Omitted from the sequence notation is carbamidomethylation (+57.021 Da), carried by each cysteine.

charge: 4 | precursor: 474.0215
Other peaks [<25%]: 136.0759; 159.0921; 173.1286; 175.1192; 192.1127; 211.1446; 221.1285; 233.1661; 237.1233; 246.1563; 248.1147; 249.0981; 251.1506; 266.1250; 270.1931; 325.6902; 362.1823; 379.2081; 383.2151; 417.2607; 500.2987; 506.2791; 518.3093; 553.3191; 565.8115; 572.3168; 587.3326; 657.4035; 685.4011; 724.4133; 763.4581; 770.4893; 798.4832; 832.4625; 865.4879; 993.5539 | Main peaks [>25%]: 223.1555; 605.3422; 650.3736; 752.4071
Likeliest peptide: RIFTSFLQHIPGIHAR - 0.99
Chemical formula: C88H137N27O20; Monoisotopic mass: 1892.0533 Da; Precursor mass error: +1.9 ppm; Explained intensity: 76%; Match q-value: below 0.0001; Measured neutral mass: 1892.057 Da
Assigned peaks: [(175.1192, "y1"), (192.1127, "y3++"), (211.1446, "internal IP"), (223.1555, "internal HI-CO"), (246.1563, "y2"), (251.1506, "internal HI"), (266.1250, "internal QH"), (270.1931, "b2"), (325.6902, "y6++"), (379.2081, "internal LQH"), (383.2151, "y3"), (417.2607, "b3"), (500.2987, "b4-H2O"), (506.2791, "y9-NH3++"), (518.3093, "b4"), (553.3191, "y5"), (565.8115, "b9++"), (587.3326, "b5-H2O"), (605.3422, "b5"), (650.3736, "y6"), (724.4133, "a6"), (752.4071, "b6"), (763.4581, "y7"), (865.4879, "b7"), (993.5539, "b8")]

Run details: Derived from Myxococcus xanthus DK 1622. Recorded for this sample: strain: DK1622 derivative. Proteins were subjected to digestion with trypsin. Run on Q Exactive.